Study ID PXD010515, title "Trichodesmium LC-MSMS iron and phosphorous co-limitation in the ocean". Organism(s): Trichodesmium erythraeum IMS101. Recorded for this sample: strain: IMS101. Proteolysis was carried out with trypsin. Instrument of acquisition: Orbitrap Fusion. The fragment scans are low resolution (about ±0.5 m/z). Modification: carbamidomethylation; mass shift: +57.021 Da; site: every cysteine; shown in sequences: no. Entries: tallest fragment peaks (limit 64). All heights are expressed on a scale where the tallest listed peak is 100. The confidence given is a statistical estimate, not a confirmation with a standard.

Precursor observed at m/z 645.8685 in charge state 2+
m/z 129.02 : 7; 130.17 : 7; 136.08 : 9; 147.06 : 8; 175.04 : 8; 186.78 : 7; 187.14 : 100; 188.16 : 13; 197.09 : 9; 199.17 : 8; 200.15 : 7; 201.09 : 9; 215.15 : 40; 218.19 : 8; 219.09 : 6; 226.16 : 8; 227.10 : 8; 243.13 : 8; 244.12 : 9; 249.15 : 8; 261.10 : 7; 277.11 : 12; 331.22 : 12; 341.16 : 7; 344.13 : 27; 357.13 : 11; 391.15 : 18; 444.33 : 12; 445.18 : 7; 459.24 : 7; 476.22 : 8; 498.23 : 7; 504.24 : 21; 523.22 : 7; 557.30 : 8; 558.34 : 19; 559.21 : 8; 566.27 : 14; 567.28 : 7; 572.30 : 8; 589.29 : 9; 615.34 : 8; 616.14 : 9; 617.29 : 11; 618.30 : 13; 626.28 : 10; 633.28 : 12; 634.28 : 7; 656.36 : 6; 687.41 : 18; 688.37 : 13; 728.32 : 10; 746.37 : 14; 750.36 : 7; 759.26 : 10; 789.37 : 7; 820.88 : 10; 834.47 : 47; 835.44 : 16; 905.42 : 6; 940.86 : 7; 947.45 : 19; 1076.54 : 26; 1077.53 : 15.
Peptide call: TLEIFENLIAK (confidence 99%)
Precursor error: -0.5 ppm; Protein: ABC transporter related (Tery_3782, Q10Y45); Protein's organism: Trichodesmium erythraeum; Measured neutral mass: 1289.722 Da; Residues the ladder does not order: T1-L2
Assignments:
  129.02 y1-H2O
  130.17 y1-NH3
  147.06 y1
  187.14 a2
  197.09 b2-H2O
  201.09 y2-NH3
  215.15 b2
  218.19 y2
  331.22 y3
  344.13 b3
  444.33 y4
  558.34 y5
  559.21 y5 isotope
  687.41 y6
  834.47 y7
  835.44 y7 isotope
  947.45 y8
  1076.54 y9
  1077.53 y9 isotope